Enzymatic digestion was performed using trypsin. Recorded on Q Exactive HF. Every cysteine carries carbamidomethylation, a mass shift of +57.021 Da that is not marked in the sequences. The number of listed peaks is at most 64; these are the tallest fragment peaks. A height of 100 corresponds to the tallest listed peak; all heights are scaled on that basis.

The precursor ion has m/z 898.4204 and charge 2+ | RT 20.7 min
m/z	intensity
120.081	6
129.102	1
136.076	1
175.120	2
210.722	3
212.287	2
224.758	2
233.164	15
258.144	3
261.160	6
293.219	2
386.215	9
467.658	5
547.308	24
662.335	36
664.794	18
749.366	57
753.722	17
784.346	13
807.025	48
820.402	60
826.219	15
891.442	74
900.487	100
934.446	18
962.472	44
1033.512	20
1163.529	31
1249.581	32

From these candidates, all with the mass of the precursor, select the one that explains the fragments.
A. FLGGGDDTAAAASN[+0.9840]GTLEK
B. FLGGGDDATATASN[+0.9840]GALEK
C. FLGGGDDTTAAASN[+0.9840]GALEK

A.

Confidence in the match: high
Fragment matches:
120.081  imm F
129.102  y1-H2O
233.164  a2
258.144  y2-H2O
261.160  b2
547.308  y5
662.335  y6
749.366  y7
820.402  y8
891.442  y9
962.472  y10
1033.512  y11
1249.581  y13